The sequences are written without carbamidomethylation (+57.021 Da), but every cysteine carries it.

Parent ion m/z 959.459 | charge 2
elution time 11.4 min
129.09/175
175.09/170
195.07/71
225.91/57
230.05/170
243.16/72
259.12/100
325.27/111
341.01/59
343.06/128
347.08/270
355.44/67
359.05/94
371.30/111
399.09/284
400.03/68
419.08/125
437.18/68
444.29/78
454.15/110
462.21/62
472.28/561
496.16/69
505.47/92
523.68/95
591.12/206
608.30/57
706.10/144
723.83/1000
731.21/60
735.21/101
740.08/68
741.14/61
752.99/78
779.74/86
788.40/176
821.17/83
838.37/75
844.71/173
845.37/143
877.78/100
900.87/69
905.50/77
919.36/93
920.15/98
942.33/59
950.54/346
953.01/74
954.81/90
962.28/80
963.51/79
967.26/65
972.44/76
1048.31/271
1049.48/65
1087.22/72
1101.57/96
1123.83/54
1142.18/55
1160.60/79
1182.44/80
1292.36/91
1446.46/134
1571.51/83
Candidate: TKLEPGEDKVDDEDATR
P(correct): 0.99
Alternative assignments: nothing close
Formula: C78H128N22O34; Calculated mass: 1916.8963 Da; Matched intensity: 54%; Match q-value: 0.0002; Organism: Drosophila melanogaster
Fragment annotation:
- 175.09: y1
- 230.05: b2
- 343.06: b3
- 347.08: y3
- 454.15: b4-H2O
- 462.21: y4
- 472.28: b4
- 591.12: y5
- 608.30: b6-H2O
- 706.10: y6
- 723.83: y13 2+
- 788.40: y14 2+
- 821.17: y7
- 844.71: y15 2+
- 920.15: y8
- 950.54: parent-H2O 2+
- 1048.31: y9
- 1049.48: y9 isotope
- 1292.36: y11
- 1446.46: y13
- 1571.51: b14

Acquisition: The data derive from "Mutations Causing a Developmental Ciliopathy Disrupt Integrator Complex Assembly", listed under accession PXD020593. Species listed for the study: Drosophila melanogaster and Homo sapiens. The enzyme used for digestion was trypsin. Run on Orbitrap Fusion. Fragment m/z values are accurate only to about 0.5.